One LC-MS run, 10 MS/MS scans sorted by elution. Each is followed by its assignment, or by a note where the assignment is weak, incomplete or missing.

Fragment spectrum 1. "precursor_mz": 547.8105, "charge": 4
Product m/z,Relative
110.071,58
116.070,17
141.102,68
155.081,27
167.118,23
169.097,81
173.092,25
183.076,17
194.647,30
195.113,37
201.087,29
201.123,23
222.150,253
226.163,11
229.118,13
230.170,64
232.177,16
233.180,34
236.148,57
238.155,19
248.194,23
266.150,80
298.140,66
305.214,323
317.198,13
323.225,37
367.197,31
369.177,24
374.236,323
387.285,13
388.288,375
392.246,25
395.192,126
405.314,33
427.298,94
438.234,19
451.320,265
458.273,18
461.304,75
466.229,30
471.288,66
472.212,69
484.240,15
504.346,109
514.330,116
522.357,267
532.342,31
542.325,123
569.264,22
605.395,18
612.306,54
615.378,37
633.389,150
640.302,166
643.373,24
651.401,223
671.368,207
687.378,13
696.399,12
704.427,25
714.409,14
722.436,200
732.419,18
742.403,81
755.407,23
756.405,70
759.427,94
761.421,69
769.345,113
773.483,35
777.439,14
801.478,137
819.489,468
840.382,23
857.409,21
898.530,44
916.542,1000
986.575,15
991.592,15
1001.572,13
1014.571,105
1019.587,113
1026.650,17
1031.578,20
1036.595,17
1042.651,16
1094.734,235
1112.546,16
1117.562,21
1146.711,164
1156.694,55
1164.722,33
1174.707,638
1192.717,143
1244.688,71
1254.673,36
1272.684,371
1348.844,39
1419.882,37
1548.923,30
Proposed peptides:
#1 [TMTpro]-S[Phospho]PAEAK[TMTpro]PPAEAK[TMTpro] 0.99
Calculated mass: 2187.2122 Da
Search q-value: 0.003
Protein: Neurofilament heavy polypeptide (Nefh, P16884)
Order not fixed by the main ion series: none
Peaks accounted for: 141.102 internal PA-CO; 167.118 internal PP-CO; 169.097 internal PA; 173.092 internal AE-CO; 183.076 internal AE-H2O; 195.113 internal PP; 201.087 internal AE; 226.163 y1^2; 266.150 internal PPA; 298.140 internal PAE; 305.214 cleaved tag; 317.198 y3-H2O^2; 369.177 internal PAEA; 395.192 internal PPAE; 451.320 y1; 466.229 internal PPAEA; 471.288 b2-H3PO4; 472.212 b1; 504.346 y2-H2O; 522.357 y2; 542.325 b3-H3PO4; 569.264 b2; 612.306 a3; 633.389 y3-H2O; 640.302 b3; 651.401 y3; 671.368 b4-H3PO4; 704.427 y4-H2O; 722.436 y4; 742.403 b5-H3PO4; 769.345 b4; 801.478 y5-H2O; 819.489 y5; 840.382 b5; 898.530 y6-H2O; 916.542 y6; 1174.707 b6-H3PO4; 1244.688 a6; 1254.673 b6-H2O; 1272.684 b6; 1348.844 y7; 1419.882 y8; 1548.923 y9

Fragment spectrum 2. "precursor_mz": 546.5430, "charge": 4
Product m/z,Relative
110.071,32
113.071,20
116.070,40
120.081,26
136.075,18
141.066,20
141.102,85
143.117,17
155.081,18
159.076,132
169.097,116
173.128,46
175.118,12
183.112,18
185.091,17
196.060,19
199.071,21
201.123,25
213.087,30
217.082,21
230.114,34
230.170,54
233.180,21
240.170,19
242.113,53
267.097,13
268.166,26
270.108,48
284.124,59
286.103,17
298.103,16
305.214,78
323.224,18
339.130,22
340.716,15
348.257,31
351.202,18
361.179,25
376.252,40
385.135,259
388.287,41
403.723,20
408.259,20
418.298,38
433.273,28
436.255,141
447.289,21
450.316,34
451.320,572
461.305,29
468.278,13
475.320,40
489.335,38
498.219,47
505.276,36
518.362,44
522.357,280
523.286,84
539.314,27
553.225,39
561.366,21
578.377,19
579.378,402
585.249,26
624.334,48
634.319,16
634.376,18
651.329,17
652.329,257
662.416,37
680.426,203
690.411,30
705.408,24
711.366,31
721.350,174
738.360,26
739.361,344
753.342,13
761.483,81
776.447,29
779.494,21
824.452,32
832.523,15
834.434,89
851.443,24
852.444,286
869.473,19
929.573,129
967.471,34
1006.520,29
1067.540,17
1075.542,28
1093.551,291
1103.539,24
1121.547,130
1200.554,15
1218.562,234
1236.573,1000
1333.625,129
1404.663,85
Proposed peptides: no peptide assigned

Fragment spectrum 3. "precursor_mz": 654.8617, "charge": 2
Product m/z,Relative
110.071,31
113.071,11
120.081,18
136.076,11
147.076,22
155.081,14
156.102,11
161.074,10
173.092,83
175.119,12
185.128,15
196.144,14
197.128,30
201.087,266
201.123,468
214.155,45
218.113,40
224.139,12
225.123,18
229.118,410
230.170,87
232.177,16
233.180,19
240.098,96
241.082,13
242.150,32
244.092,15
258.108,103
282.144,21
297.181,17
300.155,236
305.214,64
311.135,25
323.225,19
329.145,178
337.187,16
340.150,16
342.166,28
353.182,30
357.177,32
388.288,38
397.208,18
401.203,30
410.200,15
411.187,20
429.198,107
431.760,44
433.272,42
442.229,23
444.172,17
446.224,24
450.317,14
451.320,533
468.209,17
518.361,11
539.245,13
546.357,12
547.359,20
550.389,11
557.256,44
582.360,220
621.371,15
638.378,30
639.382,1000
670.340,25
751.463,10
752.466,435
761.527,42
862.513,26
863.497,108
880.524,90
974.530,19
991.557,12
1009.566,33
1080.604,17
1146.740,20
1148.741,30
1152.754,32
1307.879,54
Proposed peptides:
#1 DIAEQLGMK[TMTpro] 0.99
Calculated mass: 1307.7080 Da
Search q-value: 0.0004
Order not fixed by the main ion series: D1-I2
Peaks accounted for: 173.092 internal AE-CO; 185.128 internal IA; 201.087 internal AE; 201.123 a2; 214.155 internal QL-CO; 229.118 b2; 240.098 internal EQ-H2O; 242.150 internal QL; 258.108 internal EQ; 282.144 b3-H2O; 300.155 b3; 305.214 cleaved tag; 311.135 internal AEQ-H2O; 329.145 internal AEQ; 401.203 a4; 411.187 b4-H2O; 429.198 b4; 442.229 internal IAEQ; 451.320 y1; 539.245 b5-H2O; 557.256 b5; 582.360 y2; 621.371 y3-H2O; 639.382 y3; 670.340 b6; 752.466 y4; 863.497 y5-NH3; 880.524 y5; 991.557 y6-H2O; 1009.566 y6; 1080.604 y7

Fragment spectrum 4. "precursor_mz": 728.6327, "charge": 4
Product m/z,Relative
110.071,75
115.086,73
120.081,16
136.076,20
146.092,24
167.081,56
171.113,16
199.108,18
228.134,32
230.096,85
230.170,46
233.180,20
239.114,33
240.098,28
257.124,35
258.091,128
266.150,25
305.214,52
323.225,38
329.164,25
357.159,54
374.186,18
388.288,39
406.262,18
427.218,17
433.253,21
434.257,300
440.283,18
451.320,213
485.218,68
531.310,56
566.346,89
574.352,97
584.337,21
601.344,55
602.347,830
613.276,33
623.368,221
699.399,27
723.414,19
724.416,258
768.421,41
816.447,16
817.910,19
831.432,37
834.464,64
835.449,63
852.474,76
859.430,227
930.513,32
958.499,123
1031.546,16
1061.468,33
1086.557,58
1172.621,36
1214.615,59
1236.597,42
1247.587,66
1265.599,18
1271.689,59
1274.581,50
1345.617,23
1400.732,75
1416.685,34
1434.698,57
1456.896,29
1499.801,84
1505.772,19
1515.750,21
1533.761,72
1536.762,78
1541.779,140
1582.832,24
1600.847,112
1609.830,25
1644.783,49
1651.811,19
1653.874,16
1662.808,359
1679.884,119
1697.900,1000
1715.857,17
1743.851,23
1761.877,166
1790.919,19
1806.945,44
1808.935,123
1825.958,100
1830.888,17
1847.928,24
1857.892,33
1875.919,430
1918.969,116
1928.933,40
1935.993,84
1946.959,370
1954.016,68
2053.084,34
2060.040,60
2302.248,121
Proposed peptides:
#1 [TMTpro]-EPAPC[Carbamidomethyl]VQQPTVEVNALQTGDK[TMTpro] with a sodium ion in place of a proton (+21.982 Da); the site is not settled 0.90
Protein: Breast carcinoma-amplified sequence 1 homolog (Bcas1, Q3ZB98)
Peaks accounted for: 171.113 internal PT-CO; 199.108 internal PT; 228.134 internal VQ; 230.096 internal PC[Carbamidomethyl]-CO; 257.124 internal QQ; 258.091 internal PC[Carbamidomethyl]; 266.150 internal PAP; 305.214 cleaved tag; 357.159 internal PC[Carbamidomethyl]V; 406.262 a1; 434.257 b1; 451.320 y1; 485.218 internal PC[Carbamidomethyl]VQ; 531.310 b2; 566.346 y2; 574.352 a3; 584.337 b3-H2O; 602.347 b3; 613.276 internal PC[Carbamidomethyl]VQQ; 623.368 y3; 699.399 b4; 724.416 y4; 831.432 a5; 834.464 y5-H2O; 835.449 y5-NH3; 852.474 y5; 859.430 b5; 958.499 b6; 1086.557 b7; 1214.615 b8; 1400.732 y10; 1499.801 y11; 1582.832 y12-H2O; 1600.847 y12; 1662.808 b12; 1679.884 y13-H2O; 1697.900 y13; 1743.851 b13-H2O; 1761.877 b13; 1808.935 y14-NH3; 1825.958 y14; 1847.928 a14; 1875.919 b14; 1918.969 a15; 1928.933 b15-H2O; 1935.993 y15-H2O; 1946.959 b15; 1954.016 y15; 2053.084 y16; 2060.040 b16

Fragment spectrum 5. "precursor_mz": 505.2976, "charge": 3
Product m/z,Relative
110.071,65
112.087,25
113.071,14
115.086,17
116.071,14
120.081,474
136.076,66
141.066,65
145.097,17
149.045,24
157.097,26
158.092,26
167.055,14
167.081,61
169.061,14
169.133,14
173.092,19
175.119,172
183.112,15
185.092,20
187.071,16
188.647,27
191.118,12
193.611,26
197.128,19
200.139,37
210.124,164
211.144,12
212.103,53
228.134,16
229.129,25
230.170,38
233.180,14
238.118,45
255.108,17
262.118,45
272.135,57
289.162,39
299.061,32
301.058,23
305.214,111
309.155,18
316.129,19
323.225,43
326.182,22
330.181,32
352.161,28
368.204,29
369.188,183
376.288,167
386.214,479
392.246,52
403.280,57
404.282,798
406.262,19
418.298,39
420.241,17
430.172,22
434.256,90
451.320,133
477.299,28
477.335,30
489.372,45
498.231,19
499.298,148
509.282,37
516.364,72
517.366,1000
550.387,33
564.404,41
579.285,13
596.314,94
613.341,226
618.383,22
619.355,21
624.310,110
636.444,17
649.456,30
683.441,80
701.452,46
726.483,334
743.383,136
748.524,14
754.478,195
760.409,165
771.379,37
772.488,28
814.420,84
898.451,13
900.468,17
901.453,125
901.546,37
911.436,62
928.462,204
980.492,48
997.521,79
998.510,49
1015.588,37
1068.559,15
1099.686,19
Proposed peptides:
#1 [TMTpro]-VLPS[Dehydrated]AFNIPNR 0.80
Peaks accounted for: 112.087 Imm-R-NH3; 113.071 internal S[Dehydrated]A-CO; 120.081 Imm-F; 141.066 internal S[Dehydrated]A; 158.092 y1-NH3; 167.081 internal PS[Dehydrated]; 175.119 y1; 193.611 y3^2; 200.139 internal NI-CO; 211.144 internal LP; 212.103 internal PN; 228.134 internal NI; 238.118 internal PS[Dehydrated]A; 262.118 internal FN; 272.135 y2-NH3; 289.162 y2; 305.214 cleaved tag; 368.204 y3-H2O; 369.188 y3-NH3; 376.288 a1; 386.214 y3; 404.282 b1; 489.372 a2; 499.298 y4; 517.366 b2; 596.314 y5-NH3; 613.341 y5; 683.441 b4; 726.483 a5; 743.383 y6-NH3; 754.478 b5; 760.409 y6; 814.420 y7-NH3; 900.468 y8; 901.546 b6; 980.492 y9-NH3; 997.521 y9; 1015.588 b7

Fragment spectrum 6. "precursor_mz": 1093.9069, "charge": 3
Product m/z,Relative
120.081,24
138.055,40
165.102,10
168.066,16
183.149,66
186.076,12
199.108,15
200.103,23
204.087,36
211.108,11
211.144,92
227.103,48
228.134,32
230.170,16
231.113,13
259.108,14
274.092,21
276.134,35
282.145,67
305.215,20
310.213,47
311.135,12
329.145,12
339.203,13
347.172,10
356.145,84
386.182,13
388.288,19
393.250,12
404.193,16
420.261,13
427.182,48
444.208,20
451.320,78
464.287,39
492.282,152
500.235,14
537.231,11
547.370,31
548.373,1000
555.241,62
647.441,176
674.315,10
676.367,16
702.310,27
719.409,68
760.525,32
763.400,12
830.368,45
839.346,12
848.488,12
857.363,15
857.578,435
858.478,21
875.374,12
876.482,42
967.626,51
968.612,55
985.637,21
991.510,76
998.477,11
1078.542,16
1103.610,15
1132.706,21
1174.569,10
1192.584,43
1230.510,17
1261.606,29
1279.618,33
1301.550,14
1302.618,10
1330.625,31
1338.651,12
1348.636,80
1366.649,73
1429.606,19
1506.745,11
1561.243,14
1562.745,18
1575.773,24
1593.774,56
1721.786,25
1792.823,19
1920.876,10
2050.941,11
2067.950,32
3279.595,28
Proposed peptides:
#1 VQPPSPLPSSIDSNSSPEEAQFQPIVPK[TMTpro] 0.90
Calculated mass: 3278.6995 Da
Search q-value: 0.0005
Order not fixed by the main ion series: V1-Q2, P3-L7, P8-I11, D12-S15, P17-Q21
Peaks accounted for: 120.081 Imm-F; 183.149 internal PL-CO; 199.108 internal PE-CO; 200.103 internal AQ; 211.108 b2-NH3; 211.144 internal PL; 227.103 internal PE; 228.134 b2; 276.134 internal QF; 282.145 internal PPS; 305.215 cleaved tag; 310.213 internal PIV; 311.135 internal EAQ-H2O; 329.145 internal EAQ; 339.203 internal QPI; 347.172 internal AQF; 356.145 internal PEE; 404.193 internal QFQ; 427.182 internal PEEA; 451.320 y1; 492.282 internal PPSPL; 500.235 internal PSSID; 548.373 y2; 555.241 internal PEEAQ; 647.441 y3; 702.310 internal PEEAQF; 719.409 b7; 760.525 y4; 857.578 y5; 968.612 y6-NH3; 985.637 y6; 1103.610 b11; 1132.706 y7; 1506.745 b15; 1575.773 b16-H2O; 1593.774 b16

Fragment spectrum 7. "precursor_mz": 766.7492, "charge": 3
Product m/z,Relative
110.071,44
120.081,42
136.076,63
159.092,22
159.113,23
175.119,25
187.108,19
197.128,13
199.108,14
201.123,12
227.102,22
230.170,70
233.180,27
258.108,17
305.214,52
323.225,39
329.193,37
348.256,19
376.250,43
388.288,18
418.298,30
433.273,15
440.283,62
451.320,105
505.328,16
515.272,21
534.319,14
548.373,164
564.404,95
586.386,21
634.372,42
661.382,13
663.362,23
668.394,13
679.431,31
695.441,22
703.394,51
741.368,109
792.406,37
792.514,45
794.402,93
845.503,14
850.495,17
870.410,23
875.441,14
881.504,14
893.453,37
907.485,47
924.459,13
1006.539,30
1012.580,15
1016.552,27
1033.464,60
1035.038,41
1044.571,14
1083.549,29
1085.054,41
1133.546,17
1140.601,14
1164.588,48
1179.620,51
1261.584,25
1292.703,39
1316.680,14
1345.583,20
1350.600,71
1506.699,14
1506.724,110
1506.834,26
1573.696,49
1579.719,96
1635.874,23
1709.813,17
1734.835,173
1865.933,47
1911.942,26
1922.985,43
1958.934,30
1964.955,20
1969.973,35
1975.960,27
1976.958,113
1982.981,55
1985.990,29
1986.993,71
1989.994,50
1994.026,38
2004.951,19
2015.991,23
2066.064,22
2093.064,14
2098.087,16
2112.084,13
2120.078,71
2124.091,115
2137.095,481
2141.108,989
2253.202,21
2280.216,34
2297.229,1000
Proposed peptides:
#1 [TMTpro]-AGTEETILYSDIDLK[TMTpro] + a sodium ion in place of a proton (+21.982 Da) (site open) 0.90
Protein: Omega-amidase NIT2 (Nit2, Q497B0)
Peaks accounted for: 136.076 Imm-Y; 305.214 cleaved tag; 348.256 a1; 376.250 b1; 433.273 b2; 451.320 y1; 534.319 b3; 564.404 y2; 663.362 b4; 679.431 y3; 703.394 y9^2; 792.406 b5; 792.514 y4; 875.441 b6-H2O; 893.453 b6; 1006.539 b7; 1016.552 y6; 1179.620 y7; 1292.703 y8; 1506.724 b11; 1506.834 y10; 1635.874 y11; 1734.835 b13; 1922.985 y14

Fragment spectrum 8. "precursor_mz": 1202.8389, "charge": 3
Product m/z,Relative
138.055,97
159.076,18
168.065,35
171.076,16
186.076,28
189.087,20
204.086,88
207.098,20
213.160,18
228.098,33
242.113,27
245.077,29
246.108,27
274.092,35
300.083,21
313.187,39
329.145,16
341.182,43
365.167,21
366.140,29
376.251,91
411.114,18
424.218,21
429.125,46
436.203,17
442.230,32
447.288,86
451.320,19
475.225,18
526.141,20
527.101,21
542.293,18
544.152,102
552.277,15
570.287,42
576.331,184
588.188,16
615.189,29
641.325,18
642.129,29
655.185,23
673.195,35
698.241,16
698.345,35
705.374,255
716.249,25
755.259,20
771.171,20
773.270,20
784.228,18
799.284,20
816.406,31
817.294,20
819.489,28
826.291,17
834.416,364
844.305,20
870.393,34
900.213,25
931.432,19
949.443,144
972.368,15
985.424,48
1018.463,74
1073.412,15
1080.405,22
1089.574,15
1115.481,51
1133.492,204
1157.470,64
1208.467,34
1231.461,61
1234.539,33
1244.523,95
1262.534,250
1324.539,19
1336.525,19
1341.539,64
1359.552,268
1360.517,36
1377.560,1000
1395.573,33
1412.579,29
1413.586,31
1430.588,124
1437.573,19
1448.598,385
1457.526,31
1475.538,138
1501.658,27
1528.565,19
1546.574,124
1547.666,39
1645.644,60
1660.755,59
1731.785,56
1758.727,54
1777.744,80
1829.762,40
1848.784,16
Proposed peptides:
#1 [TMTpro]-AAEEEDS[Phospho]DEDAVLAPSGVTGAGAGDDGDGQATGST 0.99
Calculated mass: 3605.4975 Da
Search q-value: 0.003
Protein: Ran-binding protein 3 (Ranbp3, A0A8I5ZVI9)
Order not fixed by the main ion series: S7-D8, P15-V18, G20-A21, G22-A23, G24-Q30, T32-G33, S34-T35
Peaks accounted for: 159.076 internal TG; 189.087 y2-H2O; 207.098 y2; 213.160 internal VL; 242.113 internal PSG; 245.077 internal ED; 246.108 y3-H2O; 341.182 internal PSGV; 365.167 y4; 376.251 b1; 436.203 y5; 442.230 internal PSGVT; 447.288 b2; 527.101 internal EDS[Phospho]D; 576.331 b3; 705.374 b4; 816.406 b5-H2O; 834.416 b5; 931.432 b6-H2O; 949.443 b6; 1018.463 b7-H3PO4; 1080.405 y12; 1133.492 b8-H3PO4; 1208.467 y14; 1231.461 b8; 1262.534 b9-H3PO4; 1336.525 y16; 1360.517 b9; 1377.560 b10-H3PO4; 1437.573 y17; 1448.598 b11-H3PO4; 1457.526 b10-H2O; 1475.538 b10; 1528.565 b11-H2O; 1546.574 b11; 1547.666 b12-H3PO4; 1645.644 b12; 1660.755 b13-H3PO4; 1731.785 b14-H3PO4; 1758.727 b13; 1777.744 y21; 1829.762 b14; 1848.784 y22

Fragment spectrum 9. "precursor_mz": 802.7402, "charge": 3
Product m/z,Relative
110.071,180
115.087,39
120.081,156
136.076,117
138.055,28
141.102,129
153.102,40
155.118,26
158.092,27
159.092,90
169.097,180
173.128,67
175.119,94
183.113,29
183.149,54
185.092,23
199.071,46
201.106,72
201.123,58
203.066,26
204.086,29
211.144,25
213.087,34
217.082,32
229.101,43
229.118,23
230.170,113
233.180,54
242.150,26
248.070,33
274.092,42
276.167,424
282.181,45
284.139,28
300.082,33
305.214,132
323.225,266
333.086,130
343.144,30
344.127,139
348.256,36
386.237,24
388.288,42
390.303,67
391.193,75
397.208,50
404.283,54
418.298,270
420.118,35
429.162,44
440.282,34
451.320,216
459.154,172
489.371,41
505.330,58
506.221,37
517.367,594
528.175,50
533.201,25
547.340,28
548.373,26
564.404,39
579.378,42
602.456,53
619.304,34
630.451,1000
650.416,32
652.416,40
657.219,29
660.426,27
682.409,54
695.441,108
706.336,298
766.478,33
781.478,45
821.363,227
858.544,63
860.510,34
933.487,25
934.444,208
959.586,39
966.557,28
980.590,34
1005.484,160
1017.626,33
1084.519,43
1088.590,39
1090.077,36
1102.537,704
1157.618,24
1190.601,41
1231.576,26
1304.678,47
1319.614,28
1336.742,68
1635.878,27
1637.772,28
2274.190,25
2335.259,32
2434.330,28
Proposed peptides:
#1 [TMTpro]-LVLPMDDSEPALN[Deamidated]SLDDTR 0.99
Calculated mass: 2405.1957 Da
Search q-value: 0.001
Protein: Sodium/hydrogen exchanger 6 (Slc9a6, D3ZJ86)
Order not fixed by the main ion series: P4-M5
Peaks accounted for: 141.102 internal PA-CO; 158.092 y1-NH3; 169.097 internal PA; 173.128 internal SL-CO; 175.119 y1; 183.113 internal SL-H2O; 183.149 internal LP-CO; 199.071 internal SE-H2O; 201.106 internal PM-CO; 201.123 internal SL; 203.066 internal DS; 211.144 internal LP; 217.082 internal SE; 229.101 internal PM; 229.118 internal LN[Deamidated]; 276.167 y2; 282.181 internal PAL; 305.214 cleaved tag; 344.127 internal PMD; 390.303 a1; 391.193 y3; 397.208 internal PALN[Deamidated]; 418.298 b1; 429.162 internal DSEP; 459.154 internal PMDD; 489.371 a2; 506.221 y4; 517.367 b2; 602.456 a3; 619.304 y5; 630.451 b3; 706.336 y6; 821.363 y7; 858.544 b5; 934.444 y8; 1005.484 y9; 1084.519 y10-H2O; 1088.590 b7; 1102.537 y10; 1157.618 b8-H2O; 1231.576 y11; 1304.678 b9

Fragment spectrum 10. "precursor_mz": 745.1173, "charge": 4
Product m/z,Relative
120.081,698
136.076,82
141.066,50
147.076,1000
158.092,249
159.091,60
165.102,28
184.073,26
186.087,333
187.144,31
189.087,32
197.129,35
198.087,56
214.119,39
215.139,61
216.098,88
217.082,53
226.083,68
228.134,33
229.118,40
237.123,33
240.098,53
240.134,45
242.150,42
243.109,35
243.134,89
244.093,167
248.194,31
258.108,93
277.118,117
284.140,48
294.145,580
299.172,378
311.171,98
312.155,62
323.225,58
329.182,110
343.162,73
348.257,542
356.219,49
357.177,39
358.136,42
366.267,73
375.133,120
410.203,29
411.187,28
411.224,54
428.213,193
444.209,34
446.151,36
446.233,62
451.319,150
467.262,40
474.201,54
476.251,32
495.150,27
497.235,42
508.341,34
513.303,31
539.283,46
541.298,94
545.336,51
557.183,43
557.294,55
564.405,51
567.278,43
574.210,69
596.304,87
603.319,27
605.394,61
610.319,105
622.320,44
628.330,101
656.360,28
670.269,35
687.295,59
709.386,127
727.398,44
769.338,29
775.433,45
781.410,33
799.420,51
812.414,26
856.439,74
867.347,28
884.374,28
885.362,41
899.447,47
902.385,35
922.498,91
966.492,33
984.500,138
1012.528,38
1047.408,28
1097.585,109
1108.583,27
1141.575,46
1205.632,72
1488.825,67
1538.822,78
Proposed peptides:
#1 NAIELSVEQLVNEMVSEDNQINTLFQ 0.90
Calculated mass: 2976.4386 Da
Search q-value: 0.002
Protein: A-kinase anchor protein 5 (Akap5, P24587)
Order not fixed by the main ion series: N1-A2, V11-I21, N22-L24
Peaks accounted for: 120.081 Imm-F; 147.076 y1; 158.092 a2; 186.087 b2; 187.144 internal TL-CO; 189.087 internal SE-CO; 197.129 internal TL-H2O; 198.087 internal NT-H2O; 214.119 internal VN; 215.139 internal TL; 216.098 internal NT; 217.082 internal SE; 226.083 internal NE-H2O; 228.134 internal IN; 229.118 internal VE; 240.098 internal EQ-H2O; 242.150 internal QL; 243.109 internal NQ; 243.134 internal IE; 244.093 internal NE; 258.108 internal EQ; 277.118 y2-NH3; 294.145 y2; 299.172 b3; 311.171 internal INT-H2O; 329.182 internal INT; 343.162 internal VNE; 356.219 internal IEL; 357.177 internal VEQ; 358.136 internal DNQ; 375.133 internal NEM; 410.203 b4-H2O; 411.187 b4-NH3; 428.213 b4; 444.209 internal SVEQ; 446.151 internal SEDN; 474.201 internal VNEM; 476.251 internal NTLF; 513.303 a5; 541.298 b5; 610.319 b6-H2O; 622.320 y5; 628.330 b6; 709.386 b7-H2O; 727.398 b7; 856.439 b8; 966.492 b9-H2O; 984.500 b9; 1097.585 b10

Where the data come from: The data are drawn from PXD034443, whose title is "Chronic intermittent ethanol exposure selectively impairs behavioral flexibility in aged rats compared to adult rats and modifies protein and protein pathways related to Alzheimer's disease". The material is from Rattus norvegicus. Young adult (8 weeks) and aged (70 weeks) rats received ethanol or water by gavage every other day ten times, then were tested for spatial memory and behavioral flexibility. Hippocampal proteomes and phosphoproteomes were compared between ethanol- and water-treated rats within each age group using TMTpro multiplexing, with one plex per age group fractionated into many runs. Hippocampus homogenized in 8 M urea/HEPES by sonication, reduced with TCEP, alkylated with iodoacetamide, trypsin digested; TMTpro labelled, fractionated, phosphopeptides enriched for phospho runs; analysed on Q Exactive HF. Sample details: material: hippocampus; time: young adult (8 weeks old at start); tmt mix: ethanol gavage and water gavage rats; fraction: 18. The proteins had been digested by trypsin. Instrument = Q Exactive HF.